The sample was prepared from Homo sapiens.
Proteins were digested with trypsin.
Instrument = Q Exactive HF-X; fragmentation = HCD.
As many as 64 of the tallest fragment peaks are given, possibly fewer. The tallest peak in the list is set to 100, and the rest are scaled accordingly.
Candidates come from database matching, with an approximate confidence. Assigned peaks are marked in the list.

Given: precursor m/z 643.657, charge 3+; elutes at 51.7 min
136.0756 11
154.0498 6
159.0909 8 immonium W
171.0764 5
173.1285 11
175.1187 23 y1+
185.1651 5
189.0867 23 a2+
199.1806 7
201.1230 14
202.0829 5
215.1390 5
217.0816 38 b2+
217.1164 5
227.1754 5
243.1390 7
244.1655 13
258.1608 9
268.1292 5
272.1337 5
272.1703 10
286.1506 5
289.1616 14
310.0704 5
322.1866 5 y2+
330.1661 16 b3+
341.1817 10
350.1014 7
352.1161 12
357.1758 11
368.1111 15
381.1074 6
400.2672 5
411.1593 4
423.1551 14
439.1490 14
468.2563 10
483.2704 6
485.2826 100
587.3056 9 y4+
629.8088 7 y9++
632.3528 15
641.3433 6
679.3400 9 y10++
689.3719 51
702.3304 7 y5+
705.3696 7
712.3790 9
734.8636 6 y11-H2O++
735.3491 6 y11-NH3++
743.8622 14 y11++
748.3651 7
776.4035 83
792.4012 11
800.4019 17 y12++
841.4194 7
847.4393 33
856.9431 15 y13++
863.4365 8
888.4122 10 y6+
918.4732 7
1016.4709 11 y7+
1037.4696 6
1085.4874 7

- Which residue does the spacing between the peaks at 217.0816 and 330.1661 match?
  Between the peaks lies a gap of 113.0845, matching leucine or isoleucine (L/I), for which the residue mass is 113.0841.

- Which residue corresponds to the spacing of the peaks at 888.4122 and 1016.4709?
  A gap of 128.0587 fits glutamine (Q), residue mass 128.0586.

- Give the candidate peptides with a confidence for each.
  SELLEVNKQWDQHFR (confidence 99%)

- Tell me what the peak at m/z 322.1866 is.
  m/z 322.1866, ion y2+, the last 2 residues (FR), charge 1+.

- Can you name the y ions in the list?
  y1, y2, y4, y5, y6, y7, y9, y10, y11, y12 and y13.

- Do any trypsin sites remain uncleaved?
  1 found, after K8.

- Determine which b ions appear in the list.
  b2 and b3.